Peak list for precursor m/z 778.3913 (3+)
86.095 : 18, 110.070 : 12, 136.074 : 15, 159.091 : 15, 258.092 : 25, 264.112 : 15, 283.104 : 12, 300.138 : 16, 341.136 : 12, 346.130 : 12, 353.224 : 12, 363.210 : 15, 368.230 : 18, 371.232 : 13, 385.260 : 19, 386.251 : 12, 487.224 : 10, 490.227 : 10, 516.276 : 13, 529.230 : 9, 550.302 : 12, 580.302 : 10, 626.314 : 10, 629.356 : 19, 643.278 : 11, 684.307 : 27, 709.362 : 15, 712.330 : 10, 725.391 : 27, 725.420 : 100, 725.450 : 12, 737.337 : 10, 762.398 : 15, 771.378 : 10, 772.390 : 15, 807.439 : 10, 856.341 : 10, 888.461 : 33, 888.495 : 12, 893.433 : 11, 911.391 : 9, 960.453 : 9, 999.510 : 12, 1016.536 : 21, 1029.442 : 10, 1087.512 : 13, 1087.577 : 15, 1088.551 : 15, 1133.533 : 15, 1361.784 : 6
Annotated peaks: 385.260 y3, 725.420 y6, 363.210 y6²⁺, 888.461 y7, 1016.536 y8, 1087.577 y9, 762.398 b7, 1133.533 b10, 368.230 y3-NH3, 999.510 y8-NH3, 629.356 b6-H2O, 772.390 prec-H2O³⁺, 258.092 PC[+57.0215] internal, 371.232 TIGV internal, 86.095 Imm-L/I, 136.074 Imm-Y, 159.091 Imm-W
Hits:
  ITIGVYDPC[+57.0215]NLAQYPGWPLR (90%)
Mods: carbamidomethylation on C9 | Monoisotopic mass: 2332.1674 Da | Mass error: -6.6 ppm | Intensity explained: 49% | Measured neutral mass: 2332.152 Da | Residues the ladder does not order: I1-D7, P8-N10, P15-W17, P18-R20

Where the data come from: The sample under study is from Homo sapiens. Proteolysis was carried out with trypsin. The peptides were measured on TripleTOF 5600.